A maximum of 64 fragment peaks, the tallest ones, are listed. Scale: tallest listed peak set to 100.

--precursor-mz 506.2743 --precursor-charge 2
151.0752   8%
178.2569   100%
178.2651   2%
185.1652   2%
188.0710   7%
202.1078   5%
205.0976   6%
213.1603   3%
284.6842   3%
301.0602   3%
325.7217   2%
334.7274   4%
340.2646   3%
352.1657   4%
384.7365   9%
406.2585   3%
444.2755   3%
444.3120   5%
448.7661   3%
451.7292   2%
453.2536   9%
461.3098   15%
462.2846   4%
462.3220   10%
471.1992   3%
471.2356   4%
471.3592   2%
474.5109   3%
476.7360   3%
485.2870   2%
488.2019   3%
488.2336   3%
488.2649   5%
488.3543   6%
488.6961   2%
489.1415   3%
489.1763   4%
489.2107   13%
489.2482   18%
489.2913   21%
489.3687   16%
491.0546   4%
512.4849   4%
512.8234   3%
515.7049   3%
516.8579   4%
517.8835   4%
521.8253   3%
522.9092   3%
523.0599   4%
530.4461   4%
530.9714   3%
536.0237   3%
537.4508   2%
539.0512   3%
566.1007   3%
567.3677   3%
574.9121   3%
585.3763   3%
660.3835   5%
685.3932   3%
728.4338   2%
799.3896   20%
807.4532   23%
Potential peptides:
* VLGRSFFW, 0.75
Labelled peaks:
151.0752   8% <unknown>
178.2569   100% <unknown>
178.2651   2% <unknown>
185.1652   2% <a2>
188.0710   7% <unknown>
202.1078   5% <unknown>
205.0976   6% <y1>
213.1603   3% <b2>
284.6842   3% <unknown>
301.0602   3% <unknown>
325.7217   2% <unknown>
334.7274   4% <unknown>
340.2646   3% <unknown>
352.1657   4% <y2>
384.7365   9% <unknown>
406.2585   3% <unknown>
444.2755   3% <unknown>
444.3120   5% <unknown>
448.7661   3% <unknown>
451.7292   2% <unknown>
453.2536   9% <unknown>
461.3098   15% <unknown>
462.2846   4% <unknown>
462.3220   10% <unknown>
471.1992   3% <unknown>
471.2356   4% <unknown>
471.3592   2% <unknown>
474.5109   3% <unknown>
476.7360   3% <unknown>
485.2870   2% <unknown>
488.2019   3% <unknown>
488.2336   3% <unknown>
488.2649   5% <unknown>
488.3543   6% <unknown>
488.6961   2% <unknown>
489.1415   3% <unknown>
489.1763   4% <unknown>
489.2107   13% <unknown>
489.2482   18% <unknown>
489.2913   21% <unknown>
489.3687   16% <unknown>
491.0546   4% <unknown>
512.4849   4% <unknown>
512.8234   3% <unknown>
515.7049   3% <unknown>
516.8579   4% <unknown>
517.8835   4% <unknown>
521.8253   3% <unknown>
522.9092   3% <unknown>
523.0599   4% <unknown>
530.4461   4% <unknown>
530.9714   3% <unknown>
536.0237   3% <unknown>
537.4508   2% <unknown>
539.0512   3% <unknown>
566.1007   3% <unknown>
567.3677   3% <unknown>
574.9121   3% <unknown>
585.3763   3% <unknown>
660.3835   5% <b6>
685.3932   3% <unknown>
728.4338   2% <unknown>
799.3896   20% <y6>
807.4532   23% <b7>

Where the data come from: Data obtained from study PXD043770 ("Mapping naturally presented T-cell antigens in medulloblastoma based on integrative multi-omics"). Species: Homo sapiens. Recorded for this sample: material: brain tumor tissue; clinical group: medulloblastoma; extract: HLA class I immunoprecipitation (W6/32). No digest: the peptides were measured without adding a protease. Recorded with CID fragmentation (instrument: Orbitrap Fusion Lumos).